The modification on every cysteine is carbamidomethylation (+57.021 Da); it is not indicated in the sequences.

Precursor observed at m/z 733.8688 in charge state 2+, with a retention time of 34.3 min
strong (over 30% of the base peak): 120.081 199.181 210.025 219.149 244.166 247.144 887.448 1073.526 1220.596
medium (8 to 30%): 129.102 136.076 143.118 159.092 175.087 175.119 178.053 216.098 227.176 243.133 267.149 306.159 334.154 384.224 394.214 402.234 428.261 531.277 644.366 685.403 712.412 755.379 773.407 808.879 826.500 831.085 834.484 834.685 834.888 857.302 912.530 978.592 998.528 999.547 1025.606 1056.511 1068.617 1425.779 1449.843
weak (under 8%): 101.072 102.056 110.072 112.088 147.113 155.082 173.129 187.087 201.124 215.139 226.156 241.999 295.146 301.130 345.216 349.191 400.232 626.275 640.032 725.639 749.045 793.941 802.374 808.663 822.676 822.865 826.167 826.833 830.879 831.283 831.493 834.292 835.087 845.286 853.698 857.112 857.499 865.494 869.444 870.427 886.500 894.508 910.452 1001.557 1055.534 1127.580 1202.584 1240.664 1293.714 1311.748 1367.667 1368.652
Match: VFFWNELEGTPK 99%
Mods: none | Formula: C71H99N15O19 | Calculated mass: 1465.7242 Da | Precursor error: -0.8 ppm | Intensity explained: 55% | Bonds covered: 11 of 11 | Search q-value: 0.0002 | Protein: Uncharacterized protein (ACA1_207500, L8GZG7) | Location: 149-160
Peak labels: 147.113 [y1] | 244.166 [y2] | 345.216 [y3] | 402.234 [y4] | 531.277 [y5] | 644.366 [y6] | 773.407 [y7] | 887.448 [y8] | 1073.526 [y9] | 1220.596 [y10] | 1367.667 [y11] | 247.144 [b2] | 394.214 [b3] | 129.102 [y1-18] | 226.156 [y2-18] | 384.224 [y4-18] | 869.444 [y8-18] | 870.427 [y8-17] | 1202.584 [y10-18] | 219.149 [a2] | 215.139 [internal EL-28] | 243.133 [internal EL] | 267.149 [internal FF-28] | 295.146 [internal FF] | 301.130 [internal WN] | 306.159 [internal FW-28] | 334.154 [internal FW] | 102.056 [imm. E] | 120.081 [imm. F] | 159.092 [imm. W]

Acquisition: The sample was taken from Acanthamoeba castellanii str. Neff. Recorded for this sample: strain: Neff; material: purified mature cyst walls. Protease used: trypsin.